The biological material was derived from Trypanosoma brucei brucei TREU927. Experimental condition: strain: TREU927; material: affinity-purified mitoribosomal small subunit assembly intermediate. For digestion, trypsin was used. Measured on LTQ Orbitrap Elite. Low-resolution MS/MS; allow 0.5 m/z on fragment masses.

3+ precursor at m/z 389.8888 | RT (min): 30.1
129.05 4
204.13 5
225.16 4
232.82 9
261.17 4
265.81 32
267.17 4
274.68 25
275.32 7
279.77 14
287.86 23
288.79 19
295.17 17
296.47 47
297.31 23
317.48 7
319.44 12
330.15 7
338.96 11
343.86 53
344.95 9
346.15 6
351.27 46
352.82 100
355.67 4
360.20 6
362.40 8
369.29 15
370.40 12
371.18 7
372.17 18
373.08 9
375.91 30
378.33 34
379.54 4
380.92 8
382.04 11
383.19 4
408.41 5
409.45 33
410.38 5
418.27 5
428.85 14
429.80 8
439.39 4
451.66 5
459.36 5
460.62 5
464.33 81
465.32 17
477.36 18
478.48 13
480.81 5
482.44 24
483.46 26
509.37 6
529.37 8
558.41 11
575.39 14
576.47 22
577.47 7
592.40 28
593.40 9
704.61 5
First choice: EHPLVQLFGK (prob. 0.99)
Modified residues: none
Backbone bonds with an ion: 6 of 9
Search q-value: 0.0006
Source protein: RNA-editing substrate-binding complex 8 protein HEAT repeats domain-containing protein (Tb10.6k15.0150, Q389W4)
Observed mass: 1166.645 Da
Interpreted peaks: 204.13 is y2; 351.27 is y3; 464.33 is y4; 232.82 is y4++; 592.40 is y5; 296.47 is y5++; 267.17 is b2; 477.36 is b4; 576.47 is b5; 352.82 is b6++; 409.45 is b7++; 575.39 is y5-NH3; 459.36 is b4-H2O; 558.41 is b5-H2O; 279.77 is b5-H2O++; 343.86 is b6-H2O++; 465.32 is y4 isotope; 577.47 is b5 isotope; 593.40 is y5 isotope